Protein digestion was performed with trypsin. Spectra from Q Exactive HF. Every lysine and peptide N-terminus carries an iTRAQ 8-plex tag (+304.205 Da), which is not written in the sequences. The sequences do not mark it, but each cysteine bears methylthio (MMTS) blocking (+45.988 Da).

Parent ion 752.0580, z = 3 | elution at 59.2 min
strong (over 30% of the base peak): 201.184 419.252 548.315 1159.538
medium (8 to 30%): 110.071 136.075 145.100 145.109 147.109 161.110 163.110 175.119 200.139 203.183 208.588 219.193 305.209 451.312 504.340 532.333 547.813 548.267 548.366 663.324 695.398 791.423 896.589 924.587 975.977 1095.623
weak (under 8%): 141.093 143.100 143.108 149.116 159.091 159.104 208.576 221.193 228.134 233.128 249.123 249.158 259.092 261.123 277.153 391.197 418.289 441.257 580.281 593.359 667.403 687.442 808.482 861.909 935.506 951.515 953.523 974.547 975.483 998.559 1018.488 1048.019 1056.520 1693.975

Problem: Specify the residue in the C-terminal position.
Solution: K = lysine.

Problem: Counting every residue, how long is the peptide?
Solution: 13 residues in total.

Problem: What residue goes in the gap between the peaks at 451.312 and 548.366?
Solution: A residue mass of 97.053, that of proline (P), matches the observed gap of 97.054.

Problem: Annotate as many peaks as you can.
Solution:
* 451.312 = y1
* 548.366 = y2
* 998.559 = y5
* 1095.623 = y6
* 548.315 = y6 2+
* 861.909 = y11 2+
* 419.252 = b1
* 532.333 = b2
* 695.398 = b3
* 808.482 = b4
* 1159.538 = b7
* 687.442 = y3-NH3
* 504.340 = a2
* 667.403 = a3
* 233.128 = internal PY-CO
* 249.158 = internal LY-CO
* 261.123 = internal PY
* 277.153 = internal LY
* 136.075 = Y immonium
* 305.209 = tag ion

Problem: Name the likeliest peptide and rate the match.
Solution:
1) NLYLSCDPYMRPK, 99%

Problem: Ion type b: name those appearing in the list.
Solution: b1, b2, b3, b4 and b7.

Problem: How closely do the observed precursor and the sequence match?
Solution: Compared with the calculated m/z (752.0596), the error amounts to -2.1 ppm.